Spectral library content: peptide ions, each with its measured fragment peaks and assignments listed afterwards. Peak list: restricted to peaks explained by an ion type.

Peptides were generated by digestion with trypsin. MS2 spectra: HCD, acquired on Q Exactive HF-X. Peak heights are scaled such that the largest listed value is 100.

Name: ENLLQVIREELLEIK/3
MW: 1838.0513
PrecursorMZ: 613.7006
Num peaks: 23
102.057 13 a1
129.104 17 y1-H2O
130.088 13 y1-NH3
147.115 31 y1
226.086 27 b2-H2O
242.153 8 internal-LQ
244.096 34 b2
260.200 45 y2
339.171 45 b3-H2O
357.181 10 b3
371.234 8 y3-H2O
389.243 6 y3
452.256 13 b4-H2O
502.331 6 y4
515.308 15 y8(2+)
571.850 24 y9(2+)
615.415 6 y5
621.385 51 y10(2+)
676.904 21 y11-NH3(2+)
685.416 100 y11(2+)
741.959 66 y12(2+)
798.501 30 y13(2+)
855.520 7 y14(2+)
How sure: 0.99